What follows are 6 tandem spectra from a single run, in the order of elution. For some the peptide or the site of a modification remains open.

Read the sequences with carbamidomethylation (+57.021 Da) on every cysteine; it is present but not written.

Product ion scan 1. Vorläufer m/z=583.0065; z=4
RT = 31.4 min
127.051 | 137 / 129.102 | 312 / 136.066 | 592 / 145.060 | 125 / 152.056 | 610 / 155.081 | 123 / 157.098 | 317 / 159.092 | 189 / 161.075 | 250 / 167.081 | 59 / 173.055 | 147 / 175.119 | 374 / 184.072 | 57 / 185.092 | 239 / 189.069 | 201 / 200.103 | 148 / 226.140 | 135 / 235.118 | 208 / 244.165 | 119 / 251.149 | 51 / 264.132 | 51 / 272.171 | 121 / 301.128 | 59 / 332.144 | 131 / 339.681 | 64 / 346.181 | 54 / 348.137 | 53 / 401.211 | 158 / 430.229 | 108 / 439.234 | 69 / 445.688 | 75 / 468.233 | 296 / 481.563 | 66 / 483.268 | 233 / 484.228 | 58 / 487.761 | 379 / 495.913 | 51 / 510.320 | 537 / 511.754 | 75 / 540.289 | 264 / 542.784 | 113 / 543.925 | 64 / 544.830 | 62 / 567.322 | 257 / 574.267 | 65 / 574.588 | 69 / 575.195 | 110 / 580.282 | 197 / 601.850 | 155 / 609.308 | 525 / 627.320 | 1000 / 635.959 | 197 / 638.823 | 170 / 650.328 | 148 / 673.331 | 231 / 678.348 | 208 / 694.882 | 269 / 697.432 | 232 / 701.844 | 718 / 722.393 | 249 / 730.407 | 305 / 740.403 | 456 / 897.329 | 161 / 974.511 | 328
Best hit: SPSGLRS(ph)PSES(ph)PQHIAHPER
Posterior probability: 35%
Alternatives: S(ph)PSGLRSPSES(ph)PQHIAHPER (15%); SPS(ph)GLRSPSES(ph)PQHIAHPER (10%); S(ph)PSGLRS(ph)PSESPQHIAHPER (10%)
The peaks do not settle the modification site.
Observed mass: 2327.997 Da
Peak assignments, taking the likeliest candidate:
127.051 | 137 none / 129.102 | 312 none / 136.066 | 592 none / 145.060 | 125 none / 152.056 | 610 none / 155.081 | 123 none / 157.098 | 317 a(2) / 159.092 | 189 none / 161.075 | 250 none / 167.081 | 59 b(2)-18 / 173.055 | 147 none / 175.119 | 374 y(1) / 184.072 | 57 none / 185.092 | 239 b(2) / 189.069 | 201 none / 200.103 | 148 none / 226.140 | 135 none / 235.118 | 208 none / 244.165 | 119 none / 251.149 | 51 none / 264.132 | 51 none / 272.171 | 121 none / 301.128 | 59 none / 332.144 | 131 none / 339.681 | 64 none / 346.181 | 54 none / 348.137 | 53 none / 401.211 | 158 y(3) / 430.229 | 108 y(7)(2+) / 439.234 | 69 none / 445.688 | 75 none / 468.233 | 296 none / 481.563 | 66 none / 483.268 | 233 none / 484.228 | 58 none / 487.761 | 379 none / 495.913 | 51 none / 510.320 | 537 none / 511.754 | 75 none / 540.289 | 264 none / 542.784 | 113 y(9)(2+) / 543.925 | 64 none / 544.830 | 62 none / 567.322 | 257 none / 574.267 | 65 none / 574.588 | 69 none / 575.195 | 110 none / 580.282 | 197 none / 601.850 | 155 none / 609.308 | 525 y(5) / 627.320 | 1000 none / 635.959 | 197 none / 638.823 | 170 none / 650.328 | 148 none / 673.331 | 231 none / 678.348 | 208 none / 694.882 | 269 none / 697.432 | 232 none / 701.844 | 718 none / 722.393 | 249 y(6) / 730.407 | 305 none / 740.403 | 456 none / 897.329 | 161 none / 974.511 | 328 none

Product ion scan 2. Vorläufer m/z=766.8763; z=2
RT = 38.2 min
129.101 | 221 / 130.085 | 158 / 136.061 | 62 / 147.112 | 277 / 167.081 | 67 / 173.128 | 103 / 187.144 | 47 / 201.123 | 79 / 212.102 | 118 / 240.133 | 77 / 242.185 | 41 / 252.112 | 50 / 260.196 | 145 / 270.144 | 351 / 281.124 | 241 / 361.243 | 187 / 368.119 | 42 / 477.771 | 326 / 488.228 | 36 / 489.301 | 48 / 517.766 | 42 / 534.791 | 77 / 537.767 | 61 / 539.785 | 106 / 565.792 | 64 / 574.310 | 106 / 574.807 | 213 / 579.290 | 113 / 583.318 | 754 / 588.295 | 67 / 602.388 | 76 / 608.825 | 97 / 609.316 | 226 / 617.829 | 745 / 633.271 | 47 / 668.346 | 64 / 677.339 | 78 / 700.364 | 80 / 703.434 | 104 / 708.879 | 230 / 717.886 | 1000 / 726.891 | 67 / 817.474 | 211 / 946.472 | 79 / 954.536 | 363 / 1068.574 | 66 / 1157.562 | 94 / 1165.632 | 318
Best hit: SLS(ph)PNHNTLQTLK
Posterior probability: 99%
Alternatives: none
Modifications: phosphorylation on S3; Chemical formula: C62H106N19O24P; Calculated monoisotopic mass: 1531.7396 Da; From protein: E3 ubiquitin-protein ligase MYCBP2 (MYCBP2, O75592); Observed mass: 1531.738 Da
Peak assignments:
129.101 | 221 y(1)-18 / 130.085 | 158 y(1)-17 / 136.061 | 62 none / 147.112 | 277 y(1) / 167.081 | 67 none / 173.128 | 103 a(2) / 187.144 | 47 none / 201.123 | 79 b(2) / 212.102 | 118 internal PN / 240.133 | 77 none / 242.185 | 41 y(2)-18 / 252.112 | 50 none / 260.196 | 145 y(2) / 270.144 | 351 b(3)-98 / 281.124 | 241 none / 361.243 | 187 y(3) / 368.119 | 42 b(3) / 477.771 | 326 y(8)(2+) / 488.228 | 36 none / 489.301 | 48 y(4) / 517.766 | 42 none / 534.791 | 77 y(9)(2+) / 537.767 | 61 b(10)-98(2+) / 539.785 | 106 none / 565.792 | 64 none / 574.310 | 106 y(10)-18(2+) / 574.807 | 213 y(10)-17(2+) / 579.290 | 113 none / 583.318 | 754 y(10)(2+) / 588.295 | 67 b(11)-98(2+) / 602.388 | 76 y(5) / 608.825 | 97 none / 609.316 | 226 none / 617.829 | 745 y(11)-98(2+) / 633.271 | 47 none / 668.346 | 64 none / 677.339 | 78 internal PNHNTL / 700.364 | 80 none / 703.434 | 104 y(6) / 708.879 | 230 none / 717.886 | 1000 p-98(2+) / 726.891 | 67 none / 817.474 | 211 y(7) / 946.472 | 79 b(9)-98 / 954.536 | 363 y(8) / 1068.574 | 66 y(9) / 1157.562 | 94 none / 1165.632 | 318 y(10)

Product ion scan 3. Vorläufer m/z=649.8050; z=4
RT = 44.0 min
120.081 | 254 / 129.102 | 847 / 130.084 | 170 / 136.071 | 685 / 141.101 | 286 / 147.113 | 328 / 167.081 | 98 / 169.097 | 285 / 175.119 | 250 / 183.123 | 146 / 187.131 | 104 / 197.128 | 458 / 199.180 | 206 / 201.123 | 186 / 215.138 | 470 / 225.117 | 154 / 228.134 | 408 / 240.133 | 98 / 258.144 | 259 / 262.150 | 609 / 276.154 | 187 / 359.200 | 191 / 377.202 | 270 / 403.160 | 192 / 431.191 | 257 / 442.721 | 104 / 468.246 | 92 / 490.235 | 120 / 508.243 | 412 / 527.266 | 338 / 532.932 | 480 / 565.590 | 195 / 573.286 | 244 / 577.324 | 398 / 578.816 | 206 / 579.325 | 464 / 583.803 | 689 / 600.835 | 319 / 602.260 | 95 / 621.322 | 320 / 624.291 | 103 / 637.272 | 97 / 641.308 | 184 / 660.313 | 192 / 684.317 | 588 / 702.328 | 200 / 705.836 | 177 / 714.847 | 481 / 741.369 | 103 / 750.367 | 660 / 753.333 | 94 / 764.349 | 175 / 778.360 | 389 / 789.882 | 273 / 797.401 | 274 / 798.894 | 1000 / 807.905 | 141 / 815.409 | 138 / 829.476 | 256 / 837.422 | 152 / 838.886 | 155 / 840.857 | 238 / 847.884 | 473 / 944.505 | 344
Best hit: ELSKEDLSPAFDHS(ph)PNKIMTEK
Posterior probability: 99%
Alternatives: none
Modifications: phosphorylation on S14; Chemical formula: C109H175N28O41PS; Calculated monoisotopic mass: 2595.1928 Da; From protein: Tyrosine-protein phosphatase non-receptor type 2 (PTPN2, P17706); Observed mass: 2595.191 Da
Peak assignments:
120.081 | 254 immonium F / 129.102 | 847 y(1)-18 / 130.084 | 170 y(1)-17 / 136.071 | 685 none / 141.101 | 286 internal PA-28 / 147.113 | 328 y(1) / 167.081 | 98 none / 169.097 | 285 internal PA / 175.119 | 250 none / 183.123 | 146 none / 187.131 | 104 none / 197.128 | 458 none / 199.180 | 206 none / 201.123 | 186 internal LS / 215.138 | 470 a(2) / 225.117 | 154 none / 228.134 | 408 none / 240.133 | 98 none / 258.144 | 259 y(2)-18 / 262.150 | 609 none / 276.154 | 187 y(2) / 359.200 | 191 none / 377.202 | 270 y(3) / 403.160 | 192 none / 431.191 | 257 internal PAFD / 442.721 | 104 b(8)-18(2+) / 468.246 | 92 none / 490.235 | 120 y(4)-18 / 508.243 | 412 y(4) / 527.266 | 338 none / 532.932 | 480 none / 565.590 | 195 y(14)(3+) / 573.286 | 244 none / 577.324 | 398 none / 578.816 | 206 none / 579.325 | 464 none / 583.803 | 689 y(10)-98(2+) / 600.835 | 319 none / 602.260 | 95 none / 621.322 | 320 y(5) / 624.291 | 103 none / 637.272 | 97 none / 641.308 | 184 y(11)-98(2+) / 660.313 | 192 none / 684.317 | 588 b(6)-18 / 702.328 | 200 b(6) / 705.836 | 177 none / 714.847 | 481 y(12)-98(2+) / 741.369 | 103 none / 750.367 | 660 y(13)-98(2+) / 753.333 | 94 none / 764.349 | 175 none / 778.360 | 389 none / 789.882 | 273 none / 797.401 | 274 b(7)-18 / 798.894 | 1000 y(14)-98(2+) / 807.905 | 141 none / 815.409 | 138 b(7) / 829.476 | 256 none / 837.422 | 152 none / 838.886 | 155 y(14)-18(2+) / 840.857 | 238 none / 847.884 | 473 y(14)(2+) / 944.505 | 344 none

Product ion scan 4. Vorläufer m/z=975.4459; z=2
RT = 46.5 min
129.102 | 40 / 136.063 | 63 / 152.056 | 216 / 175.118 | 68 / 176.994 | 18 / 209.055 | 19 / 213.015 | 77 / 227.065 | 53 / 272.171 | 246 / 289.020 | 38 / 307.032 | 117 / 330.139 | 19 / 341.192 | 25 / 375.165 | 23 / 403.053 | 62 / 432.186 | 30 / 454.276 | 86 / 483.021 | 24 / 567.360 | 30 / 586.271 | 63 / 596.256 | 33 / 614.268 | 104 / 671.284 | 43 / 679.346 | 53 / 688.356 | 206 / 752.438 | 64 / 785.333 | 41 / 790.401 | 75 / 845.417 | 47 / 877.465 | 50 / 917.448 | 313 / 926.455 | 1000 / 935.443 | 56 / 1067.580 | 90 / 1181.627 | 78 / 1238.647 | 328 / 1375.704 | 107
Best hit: SGQGFHGNSEVNAILS(ph)PR
Posterior probability: 99%
Alternatives: none
Modifications: phosphorylation on S16; Chemical formula: C79H125N26O30P; Calculated monoisotopic mass: 1948.8793 Da; From protein: Pumilio homolog 2 (PUM2, Q8TB72); Observed mass: 1948.877 Da
Peak assignments:
129.102 | 40 none / 136.063 | 63 none / 152.056 | 216 none / 175.118 | 68 y(1) / 176.994 | 18 none / 209.055 | 19 none / 213.015 | 77 none / 227.065 | 53 none / 272.171 | 246 y(2) / 289.020 | 38 none / 307.032 | 117 none / 330.139 | 19 b(4) / 341.192 | 25 y(3)-98 / 375.165 | 23 none / 403.053 | 62 none / 432.186 | 30 none / 454.276 | 86 y(4)-98 / 483.021 | 24 none / 567.360 | 30 y(5)-98 / 586.271 | 63 a(6) / 596.256 | 33 b(6)-18 / 614.268 | 104 b(6) / 671.284 | 43 b(7) / 679.346 | 53 none / 688.356 | 206 y(13)-98(2+) / 752.438 | 64 y(7)-98 / 785.333 | 41 b(8) / 790.401 | 75 y(15)-98(2+) / 845.417 | 47 none / 877.465 | 50 none / 917.448 | 313 none / 926.455 | 1000 p-98(2+) / 935.443 | 56 none / 1067.580 | 90 y(10)-98 / 1181.627 | 78 y(11)-98 / 1238.647 | 328 y(12)-98 / 1375.704 | 107 y(13)-98

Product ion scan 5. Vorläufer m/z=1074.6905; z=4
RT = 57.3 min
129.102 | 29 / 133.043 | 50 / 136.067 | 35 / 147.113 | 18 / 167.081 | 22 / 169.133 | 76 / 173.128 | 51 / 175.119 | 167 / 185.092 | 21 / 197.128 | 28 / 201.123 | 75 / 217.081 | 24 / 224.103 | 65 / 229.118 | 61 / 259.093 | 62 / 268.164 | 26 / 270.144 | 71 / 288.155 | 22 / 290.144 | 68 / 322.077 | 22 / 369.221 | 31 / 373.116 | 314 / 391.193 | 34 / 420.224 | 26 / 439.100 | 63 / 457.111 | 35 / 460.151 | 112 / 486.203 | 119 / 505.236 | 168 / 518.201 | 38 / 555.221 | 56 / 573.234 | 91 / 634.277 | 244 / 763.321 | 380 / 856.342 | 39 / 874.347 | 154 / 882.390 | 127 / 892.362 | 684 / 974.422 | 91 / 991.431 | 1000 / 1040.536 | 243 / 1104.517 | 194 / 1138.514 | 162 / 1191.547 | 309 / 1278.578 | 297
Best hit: LSSSEETESTQCCPGS(ph)PVAQTESPCDLSSIVEEENTDR
Posterior probability: 35%
Alternatives: LSSSEETESTQCCPGSPVAQTES(ph)PCDLSSIVEEENTDR (20%); LSSSEETES(ph)TQCCPGSPVAQTESPCDLSSIVEEENTDR (10%); LSSS(ph)EETESTQCCPGSPVAQTESPCDLSSIVEEENTDR (5%)
The peaks do not settle the modification site.
Observed mass: 4294.733 Da
Peak assignments, taking the likeliest candidate:
129.102 | 29 none / 133.043 | 50 immonium C(cam) / 136.067 | 35 none / 147.113 | 18 none / 167.081 | 22 internal SP-18 / 169.133 | 76 internal PV-28 / 173.128 | 51 a(2) / 175.119 | 167 y(1) / 185.092 | 21 internal SP / 197.128 | 28 internal PV / 201.123 | 75 b(2) / 217.081 | 24 internal SE / 224.103 | 65 none / 229.118 | 61 internal DL / 259.093 | 62 internal EE / 268.164 | 26 internal PVA / 270.144 | 71 b(3)-18 / 288.155 | 22 b(3) / 290.144 | 68 y(2) / 322.077 | 22 internal PGS(ph) / 369.221 | 31 none / 373.116 | 314 internal PCD / 391.193 | 34 y(3) / 420.224 | 26 none / 439.100 | 63 none / 457.111 | 35 none / 460.151 | 112 internal SPCD / 486.203 | 119 internal PCDL / 505.236 | 168 y(4) / 518.201 | 38 internal PGS(ph)PV / 555.221 | 56 none / 573.234 | 91 internal PCDLS / 634.277 | 244 y(5) / 763.321 | 380 y(6) / 856.342 | 39 none / 874.347 | 154 y(7)-18 / 882.390 | 127 y(15)(2+) / 892.362 | 684 y(7) / 974.422 | 91 none / 991.431 | 1000 y(8) / 1040.536 | 243 none / 1104.517 | 194 y(9) / 1138.514 | 162 none / 1191.547 | 309 y(10) / 1278.578 | 297 y(11)

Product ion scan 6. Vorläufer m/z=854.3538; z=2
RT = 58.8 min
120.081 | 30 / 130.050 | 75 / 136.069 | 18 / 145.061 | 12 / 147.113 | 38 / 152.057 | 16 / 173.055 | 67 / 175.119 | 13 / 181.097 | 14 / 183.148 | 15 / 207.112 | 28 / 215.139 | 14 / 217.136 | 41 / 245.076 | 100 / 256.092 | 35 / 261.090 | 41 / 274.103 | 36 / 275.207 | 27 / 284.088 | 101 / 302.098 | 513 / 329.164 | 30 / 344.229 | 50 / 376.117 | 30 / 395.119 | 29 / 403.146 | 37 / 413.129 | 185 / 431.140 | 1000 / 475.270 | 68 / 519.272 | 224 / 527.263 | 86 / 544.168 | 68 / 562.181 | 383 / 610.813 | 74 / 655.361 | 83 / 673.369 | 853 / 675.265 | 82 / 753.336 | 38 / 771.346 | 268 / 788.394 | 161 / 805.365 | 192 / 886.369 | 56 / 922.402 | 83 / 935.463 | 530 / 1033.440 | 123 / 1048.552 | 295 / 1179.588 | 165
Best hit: (ac)-SGDEMIFDPTMS(ph)KK
Posterior probability: 98%
Alternatives: none
Modifications: acetylation on the N-terminus and phosphorylation on S12; Chemical formula: C69H111N16O28PS2; Calculated monoisotopic mass: 1706.6933 Da; From protein: Eukaryotic translation initiation factor 2 subunit 2 (EIF2S2, P20042); Observed mass: 1706.693 Da
Peak assignments:
120.081 | 30 immonium F / 130.050 | 75 b(1) / 136.069 | 18 none / 145.061 | 12 internal GD-28 / 147.113 | 38 y(1) / 152.057 | 16 none / 173.055 | 67 internal GD / 175.119 | 13 none / 181.097 | 14 none / 183.148 | 15 none / 207.112 | 28 none / 215.139 | 14 none / 217.136 | 41 none / 245.076 | 100 internal DE / 256.092 | 35 none / 261.090 | 41 internal EM / 274.103 | 36 a(3) / 275.207 | 27 y(2) / 284.088 | 101 b(3)-18 / 302.098 | 513 b(3) / 329.164 | 30 none / 344.229 | 50 y(3)-98 / 376.117 | 30 internal DEM / 395.119 | 29 none / 403.146 | 37 a(4) / 413.129 | 185 b(4)-18 / 431.140 | 1000 b(4) / 475.270 | 68 y(4)-98 / 519.272 | 224 none / 527.263 | 86 none / 544.168 | 68 b(5)-18 / 562.181 | 383 b(5) / 610.813 | 74 none / 655.361 | 83 none / 673.369 | 853 y(6)-98 / 675.265 | 82 b(6) / 753.336 | 38 y(6)-18 / 771.346 | 268 y(6) / 788.394 | 161 y(7)-98 / 805.365 | 192 p-98(2+) / 886.369 | 56 y(7) / 922.402 | 83 none / 935.463 | 530 y(8)-98 / 1033.440 | 123 y(8) / 1048.552 | 295 y(9)-98 / 1179.588 | 165 y(10)-98

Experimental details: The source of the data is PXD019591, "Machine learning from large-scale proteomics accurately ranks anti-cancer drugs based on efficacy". Sample species: Homo sapiens. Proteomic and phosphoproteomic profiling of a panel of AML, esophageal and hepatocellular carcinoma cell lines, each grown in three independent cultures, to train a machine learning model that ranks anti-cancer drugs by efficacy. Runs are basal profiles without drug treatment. Sample conditions: material: cancer cell line. Protease for the digest: trypsin. Which instrument? Q Exactive Plus.